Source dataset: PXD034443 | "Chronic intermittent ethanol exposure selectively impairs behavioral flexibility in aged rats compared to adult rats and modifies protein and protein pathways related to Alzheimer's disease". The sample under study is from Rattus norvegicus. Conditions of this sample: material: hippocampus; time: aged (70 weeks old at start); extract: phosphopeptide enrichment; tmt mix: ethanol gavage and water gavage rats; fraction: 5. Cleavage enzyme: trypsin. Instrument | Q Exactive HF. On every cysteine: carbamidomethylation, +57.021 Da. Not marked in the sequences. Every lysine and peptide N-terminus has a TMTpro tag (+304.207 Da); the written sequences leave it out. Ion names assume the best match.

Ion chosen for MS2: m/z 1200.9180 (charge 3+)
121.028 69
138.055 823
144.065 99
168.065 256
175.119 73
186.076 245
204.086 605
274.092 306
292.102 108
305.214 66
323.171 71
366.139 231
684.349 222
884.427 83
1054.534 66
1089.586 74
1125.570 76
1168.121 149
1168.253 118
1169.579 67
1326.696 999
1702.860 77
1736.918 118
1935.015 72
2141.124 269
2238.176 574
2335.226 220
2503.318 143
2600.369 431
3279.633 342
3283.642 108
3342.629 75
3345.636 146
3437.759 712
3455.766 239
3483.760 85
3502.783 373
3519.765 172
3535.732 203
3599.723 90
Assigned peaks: y1 (175.119) | y6 (684.349) | y8 (884.427) | y10 (1054.534) | y11 (1125.570) | b7 (1089.586) | y17-CH4SO (1702.860) | b10-H3PO4 (1326.696) | b14-H3PO4 (1736.918) | b16-H3PO4 (1935.015) | precursor-H3PO4+++ (1168.253) | intact tag (305.214)
Plausible peptides: {"LGAEEERPGT[Phospho]PELAPTPM[Oxidation]QAAAVAEPMPSPR": 0.75, "LGAEEERPGTPELAPT[Phospho]PM[Oxidation]QAAAVAEPMPSPR": 0.15}